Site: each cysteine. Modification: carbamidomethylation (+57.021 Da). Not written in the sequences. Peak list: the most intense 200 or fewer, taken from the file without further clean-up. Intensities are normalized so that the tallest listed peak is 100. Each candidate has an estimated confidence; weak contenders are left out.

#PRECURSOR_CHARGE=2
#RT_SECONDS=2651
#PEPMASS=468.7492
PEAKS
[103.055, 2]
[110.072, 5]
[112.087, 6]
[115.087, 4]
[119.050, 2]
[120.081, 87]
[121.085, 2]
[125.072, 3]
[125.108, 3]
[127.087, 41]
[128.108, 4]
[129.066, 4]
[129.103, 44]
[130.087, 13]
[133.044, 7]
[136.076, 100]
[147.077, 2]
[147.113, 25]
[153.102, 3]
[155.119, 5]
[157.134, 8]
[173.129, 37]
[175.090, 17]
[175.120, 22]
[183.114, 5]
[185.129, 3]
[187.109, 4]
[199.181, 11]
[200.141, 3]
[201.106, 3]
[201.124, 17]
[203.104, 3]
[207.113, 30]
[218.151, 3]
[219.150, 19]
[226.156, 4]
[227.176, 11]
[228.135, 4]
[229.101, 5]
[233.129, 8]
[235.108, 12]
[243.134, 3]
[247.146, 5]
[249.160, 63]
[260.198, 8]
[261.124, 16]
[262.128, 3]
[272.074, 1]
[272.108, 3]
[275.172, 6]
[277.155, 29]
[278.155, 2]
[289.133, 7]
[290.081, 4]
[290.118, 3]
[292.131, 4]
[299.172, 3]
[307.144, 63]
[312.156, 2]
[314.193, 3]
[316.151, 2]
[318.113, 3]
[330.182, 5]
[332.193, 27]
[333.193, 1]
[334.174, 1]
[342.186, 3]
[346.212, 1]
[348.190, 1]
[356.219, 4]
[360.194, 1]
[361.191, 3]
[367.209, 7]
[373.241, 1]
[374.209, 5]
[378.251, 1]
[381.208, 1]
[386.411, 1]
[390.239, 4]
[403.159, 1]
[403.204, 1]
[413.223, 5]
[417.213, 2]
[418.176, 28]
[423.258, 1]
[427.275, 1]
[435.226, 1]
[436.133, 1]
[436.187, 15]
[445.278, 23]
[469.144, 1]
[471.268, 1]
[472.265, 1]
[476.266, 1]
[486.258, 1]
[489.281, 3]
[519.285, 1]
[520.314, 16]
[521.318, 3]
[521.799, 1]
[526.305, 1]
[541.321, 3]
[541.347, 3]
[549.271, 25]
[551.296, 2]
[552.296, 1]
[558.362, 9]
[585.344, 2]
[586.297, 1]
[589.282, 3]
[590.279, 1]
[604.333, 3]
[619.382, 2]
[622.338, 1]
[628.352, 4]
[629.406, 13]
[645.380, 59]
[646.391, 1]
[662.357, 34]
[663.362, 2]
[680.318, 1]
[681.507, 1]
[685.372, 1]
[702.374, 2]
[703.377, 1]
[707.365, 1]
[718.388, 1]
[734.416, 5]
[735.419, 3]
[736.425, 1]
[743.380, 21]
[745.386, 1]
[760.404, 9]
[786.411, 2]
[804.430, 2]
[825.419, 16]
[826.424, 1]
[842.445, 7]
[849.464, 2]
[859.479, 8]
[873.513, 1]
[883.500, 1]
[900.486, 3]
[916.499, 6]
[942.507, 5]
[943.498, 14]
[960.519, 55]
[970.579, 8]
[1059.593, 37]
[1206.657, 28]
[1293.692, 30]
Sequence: AMDVPYIK (probable)
Mods: none
Bonds covered: 6 of 7
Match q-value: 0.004
Precursor neutral mass: 935.484 Da
Annotated peaks: y1-H2O+ at 129.10, y1-NH3+ at 130.09, immonium Y at 136.08, y1+ at 147.11, a2+ at 175.09, y2+ at 260.20, a3+ at 290.12, b3+ at 318.11, y3+ at 423.26, y4+ at 520.31, y4+ isotope at 521.32, y5+ at 619.38, y6+ at 734.42, y6+ isotope at 735.42, y6+ 2nd isotope at 736.43
Probable second peptide in the scan: LSFVTVDSNLRR, charge 3, m/z 469.60; its peaks: y1+ at 175.12, b2+ at 201.12, b3+ at 348.19, y5+ at 645.38, y6+ at 760.40, y7+ at 859.48, y8+ at 960.52, y9+ at 1059.59, y10+ at 1206.66, y11+ at 1293.69

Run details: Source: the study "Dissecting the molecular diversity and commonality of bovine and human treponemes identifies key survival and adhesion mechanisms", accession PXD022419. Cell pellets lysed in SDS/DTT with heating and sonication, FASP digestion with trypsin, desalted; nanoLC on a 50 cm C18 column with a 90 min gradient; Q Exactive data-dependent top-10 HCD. The sample: material: cell pellet. The proteins underwent trypsin digestion. For these measurements the instrument was Q Exactive.